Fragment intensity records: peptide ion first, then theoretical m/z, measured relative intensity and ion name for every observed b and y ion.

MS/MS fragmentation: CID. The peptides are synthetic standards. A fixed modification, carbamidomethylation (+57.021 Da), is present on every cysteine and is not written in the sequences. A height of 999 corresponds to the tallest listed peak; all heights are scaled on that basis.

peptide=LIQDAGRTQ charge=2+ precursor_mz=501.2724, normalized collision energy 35
147.076 [30] (y1+); 227.175 [260] (b2+)
231.127 [10] (y4++); 248.124 [100] (y2+)
266.646 [20] (y5++); 355.234 [230] (b3+)
388.188 [999] (y7++); 404.225 [60] (y3+)
428.238 [70] (b8++); 444.730 [70] (y8++)
461.247 [470] (y4+); 470.261 [150] (b4+)
532.284 [200] (y5+); 541.298 [200] (b5+)
598.320 [40] (b6+); 647.311 [480] (y6+)
754.421 [140] (b7+); 775.369 [689] (y7+)
855.468 [120] (b8+)

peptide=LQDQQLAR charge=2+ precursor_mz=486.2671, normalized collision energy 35
175.119 [40] (y1+); 242.150 [240] (b2+)
244.153 [10] (y4++); 246.156 [100] (y2+)
357.177 [60] (b3+); 359.240 [80] (y3+)
429.725 [140] (y7++); 613.294 [30] (b5+)
615.357 [100] (y5+); 726.378 [40] (b6+)
730.384 [999] (y6+); 797.415 [40] (b7+)
858.443 [20] (y7+)

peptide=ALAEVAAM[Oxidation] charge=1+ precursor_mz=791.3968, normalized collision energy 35
237.090 [30] (y2+); 256.166 [20] (b3+)
308.127 [100] (y3+); 385.208 [60] (b4+)
407.196 [170] (y4+); 484.277 [320] (b5+)
536.238 [80] (y5+); 555.314 [659] (b6+)
607.276 [120] (y6+); 626.351 [999] (b7+)

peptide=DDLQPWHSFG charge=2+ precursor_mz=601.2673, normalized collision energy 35
231.061 [20] (b2+); 310.140 [30] (y3+)
344.145 [260] (b3+); 429.698 [30] (y7++)
446.701 [20] (b7++); 447.199 [70] (y4+)
472.204 [330] (b4+); 486.240 [110] (y8++)
490.217 [30] (b8++); 543.754 [80] (y9++)
563.751 [410] (b9++); 569.257 [110] (b5+)
633.278 [20] (y5+); 730.331 [999] (y6+)
755.336 [40] (b6+); 858.389 [110] (y7+)
892.395 [30] (b7+); 979.427 [30] (b8+)
1086.500 [20] (y9+)

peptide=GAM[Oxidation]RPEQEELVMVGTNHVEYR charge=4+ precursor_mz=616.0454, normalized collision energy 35
235.122 [10] (y5+++); 276.101 [20] (b3+)
329.652 [10] (b6++); 338.182 [80] (y2+)
393.682 [40] (b7++); 402.529 [30] (y10+++)
409.201 [20] (y6++); 432.202 [40] (b4+)
435.552 [50] (y11+++); 458.203 [130] (b8++)
459.725 [60] (y7++); 467.225 [50] (y3+)
473.247 [50] (y12+++); 488.236 [330] (y8++)
516.261 [30] (y13+++); 522.724 [320] (b9++)
529.255 [60] (b5+); 537.770 [310] (y9++)
559.275 [20] (y14+++); 566.293 [180] (y4+)
579.266 [659] (b10++); 601.961 [100] (y15+++)
603.290 [999] (y10++); 628.801 [390] (b11++)
632.629 [160] (b17+++); 644.976 [20] (y16+++)
652.824 [859] (y11++); 658.298 [50] (b6+)
665.652 [50] (b18+++); 677.326 [60] (y17+++)
694.321 [250] (b12++); 703.352 [30] (y5+)
708.666 [30] (b19+++); 709.366 [380] (y12++)
729.360 [140] (y18+++); 743.855 [360] (b13++)
763.021 [20] (b20+++); 772.366 [170] (b14++)
773.888 [140] (y13++); 778.372 [410] (y19+++)
786.356 [70] (b7+); 802.051 [50] (y20+++)
817.395 [20] (y6+); 822.890 [30] (b15++)
838.409 [130] (y14++); 902.438 [20] (y15++)
915.399 [50] (b8+); 948.441 [20] (b17++)
975.464 [20] (y8+); 1015.486 [10] (y17++)
1044.442 [50] (b9+); 1157.526 [30] (b10+)